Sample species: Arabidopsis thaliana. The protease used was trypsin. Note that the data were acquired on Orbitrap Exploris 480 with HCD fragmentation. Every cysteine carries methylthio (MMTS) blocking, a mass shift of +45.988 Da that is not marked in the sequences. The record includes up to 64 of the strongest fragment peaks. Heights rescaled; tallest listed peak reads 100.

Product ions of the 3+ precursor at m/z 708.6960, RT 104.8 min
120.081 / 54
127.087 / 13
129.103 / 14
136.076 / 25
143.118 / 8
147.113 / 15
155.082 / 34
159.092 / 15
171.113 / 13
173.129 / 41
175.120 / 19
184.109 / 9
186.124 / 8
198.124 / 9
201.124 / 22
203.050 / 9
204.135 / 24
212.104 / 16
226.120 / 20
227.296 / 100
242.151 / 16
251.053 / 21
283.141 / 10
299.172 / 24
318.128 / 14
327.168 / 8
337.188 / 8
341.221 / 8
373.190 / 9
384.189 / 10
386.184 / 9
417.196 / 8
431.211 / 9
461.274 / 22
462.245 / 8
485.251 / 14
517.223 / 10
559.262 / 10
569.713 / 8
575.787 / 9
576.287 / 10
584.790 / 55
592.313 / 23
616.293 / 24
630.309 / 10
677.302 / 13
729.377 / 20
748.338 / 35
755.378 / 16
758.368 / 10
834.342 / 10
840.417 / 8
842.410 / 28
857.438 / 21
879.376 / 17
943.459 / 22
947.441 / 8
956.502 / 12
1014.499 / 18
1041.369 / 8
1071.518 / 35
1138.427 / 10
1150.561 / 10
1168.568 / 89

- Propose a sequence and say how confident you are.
  1. VAQWMLQVPGATSYMGSIGK (90%)

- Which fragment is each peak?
  127.09 is internal-PG-CO, 129.10 is y1-H2O, 136.08 is imm. Y, 143.12 is a2, 147.11 is y1, 155.08 is internal-PG, 159.09 is imm. W, 171.11 is b2, 173.13 is internal-SI-CO, 186.12 is y2-H2O, 201.12 is internal-SI, 204.14 is y2, 226.12 is internal-PGA, 242.15 is internal-LQ, 299.17 is b3, 318.13 is internal-WM, 327.17 is internal-PGAT, 341.22 is internal-LQV, 373.19 is internal-MLQ, 386.18 is internal-AQW, 431.21 is internal-WML, 461.27 is y5, 485.25 is b4, 517.22 is internal-AQWM, 575.79 is y12-H2O^2, 576.29 is y12-H2O^2 isotope, 584.79 is y12^2, 592.31 is y6, 616.29 is b5, 729.38 is b6, 755.38 is y7, 840.42 is b7-NH3, 842.41 is y8, 857.44 is b7, 943.46 is y9, 956.50 is b8, 1014.50 is y10, 1071.52 is y11, 1150.56 is y12-H2O, 1168.57 is y12

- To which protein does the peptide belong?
  Adenosine kinase 1 (ADK1, Q9SF85), residues 73 to 92 (other genes whose proteins hold it: 1).

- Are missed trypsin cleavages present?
  The peptide contains none.

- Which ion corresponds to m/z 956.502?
  m/z 956.502: b8, the first 8 residues (VAQWMLQV), charge 1+.

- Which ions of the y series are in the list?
  y1, y2, y5, y6, y7, y8, y9, y10, y11 and y12.